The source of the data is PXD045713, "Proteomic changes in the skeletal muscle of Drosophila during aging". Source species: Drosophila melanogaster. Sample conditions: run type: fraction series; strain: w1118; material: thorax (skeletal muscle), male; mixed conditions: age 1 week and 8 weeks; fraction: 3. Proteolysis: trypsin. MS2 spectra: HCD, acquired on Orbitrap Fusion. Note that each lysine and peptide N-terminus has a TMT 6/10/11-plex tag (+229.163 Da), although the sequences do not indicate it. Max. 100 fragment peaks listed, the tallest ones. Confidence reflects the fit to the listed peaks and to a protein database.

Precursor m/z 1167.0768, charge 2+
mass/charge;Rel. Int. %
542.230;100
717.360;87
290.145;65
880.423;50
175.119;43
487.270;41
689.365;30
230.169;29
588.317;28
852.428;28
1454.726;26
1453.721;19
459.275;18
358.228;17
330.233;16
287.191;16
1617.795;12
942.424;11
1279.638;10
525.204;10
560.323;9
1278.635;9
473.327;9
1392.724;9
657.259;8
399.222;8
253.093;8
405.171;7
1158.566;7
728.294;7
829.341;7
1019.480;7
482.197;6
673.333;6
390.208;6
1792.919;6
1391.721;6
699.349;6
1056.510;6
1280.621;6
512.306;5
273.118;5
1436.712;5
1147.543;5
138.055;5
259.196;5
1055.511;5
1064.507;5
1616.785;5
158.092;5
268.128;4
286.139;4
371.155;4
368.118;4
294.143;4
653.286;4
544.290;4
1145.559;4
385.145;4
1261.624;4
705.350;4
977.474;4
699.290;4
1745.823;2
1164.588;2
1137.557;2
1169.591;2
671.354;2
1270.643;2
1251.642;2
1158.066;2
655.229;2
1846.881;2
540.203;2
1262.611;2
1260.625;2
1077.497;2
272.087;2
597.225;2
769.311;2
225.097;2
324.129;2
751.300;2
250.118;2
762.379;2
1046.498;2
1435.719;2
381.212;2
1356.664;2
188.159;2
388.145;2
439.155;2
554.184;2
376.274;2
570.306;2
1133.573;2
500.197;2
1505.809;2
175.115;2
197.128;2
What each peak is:
ion	m/z
y1 +R	175.119
y2 +D	290.145
y3 +D	405.171
y4 +H	542.230
y5 +D	657.259
y6 +A	728.294
y7 +T	829.341
y8 +L	942.424
y9 +I	1055.511
y12 +STL	1356.664
y13 +P	1453.721
y14 +Y	1616.785
y15 +E	1745.823
y16 +T	1846.881
b1 +G	287.191
b2 +A	358.228
b3 +E	487.270
b4 +T	588.317
b5 +E	717.360
b6 +Y	880.423
b7 +P	977.474
b8 +S	1064.507
b10 +TL	1278.635
b11 +I	1391.721
y1-NH3	158.092
y2-NH3	273.118
y3-NH3	388.145
y4-NH3	525.204
y13-H2O	1435.719
b4-H2O	570.306
b5-H2O	699.349
b8-H2O	1046.498
b9-H2O	1147.543
b10-H2O	1260.625
a1	259.196
a2	330.233
a3	459.275
a4	560.323
a5	689.365
a6	852.428
precursor-H2O++	1158.066
precursor-NH3++	1158.566
internal-DH-CO	225.097
internal-DH	253.093
internal-PST-H2O	268.128
internal-PST	286.139
internal-ADH	324.129
internal-DHD	368.118
internal-PSTL	399.222
internal-ADHD	439.155
internal-PSTLI	512.306
cleaved tag	230.169
y9 13C	1056.510
b10 13C	1279.638
b11 13C	1392.724
y13 13C	1454.726
First choice: GAETEYPSTLILTADHDDR
Certainty: 99%
Modified residues: only the fixed ones | Chemical formula: C97[13C]4H158N25[15N]O37 | Theoretical neutral mass: 2332.1386 Da | Explained intensity: 84% | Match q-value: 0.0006 | Protein's organism: Drosophila melanogaster